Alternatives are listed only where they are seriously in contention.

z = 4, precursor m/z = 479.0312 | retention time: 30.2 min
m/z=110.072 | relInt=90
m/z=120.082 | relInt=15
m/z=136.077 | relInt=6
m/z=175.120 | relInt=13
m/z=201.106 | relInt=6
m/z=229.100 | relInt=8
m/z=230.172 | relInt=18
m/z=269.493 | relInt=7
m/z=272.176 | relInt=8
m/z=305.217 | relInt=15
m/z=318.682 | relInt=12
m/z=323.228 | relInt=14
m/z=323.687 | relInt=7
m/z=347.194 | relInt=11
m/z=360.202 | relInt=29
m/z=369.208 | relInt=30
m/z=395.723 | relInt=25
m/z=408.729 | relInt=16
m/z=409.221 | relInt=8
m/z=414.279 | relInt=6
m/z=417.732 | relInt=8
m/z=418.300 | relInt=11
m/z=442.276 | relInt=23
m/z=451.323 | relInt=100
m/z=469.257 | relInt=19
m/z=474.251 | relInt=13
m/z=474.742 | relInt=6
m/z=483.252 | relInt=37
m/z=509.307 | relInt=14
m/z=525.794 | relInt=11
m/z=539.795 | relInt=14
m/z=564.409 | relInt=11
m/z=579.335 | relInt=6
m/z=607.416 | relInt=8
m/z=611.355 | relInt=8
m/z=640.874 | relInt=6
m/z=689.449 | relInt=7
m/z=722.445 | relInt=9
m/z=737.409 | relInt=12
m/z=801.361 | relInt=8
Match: [TMTpro]-HHGTPMLLDGVK[TMTpro] - confident, 99%
Chemical formula: C73[13C]14H143N19[15N]4O22S
Precursor error: +5.6 ppm
Intensity explained: 65%
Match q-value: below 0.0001
Fragment ions: 110.072 immonium H, 201.106 PM-CO internal, 229.100 PM internal, 305.217 cleaved tag, 318.682 b3++, 360.202 b7+++, 369.208 b4++, 408.729 b5-H2O++, 414.279 a1, 417.732 b5++, 442.276 b1, 451.323 y1, 474.251 b6-H2O++, 483.252 b6++, 539.795 b7++, 579.335 b2, 607.416 y3, 722.445 y4, 737.409 b4

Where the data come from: Sample organism: Mus musculus. Experimental condition: material: medial prefrontal cortex. Protease for the digest: trypsin. For these measurements the instrument was Orbitrap Fusion Lumos.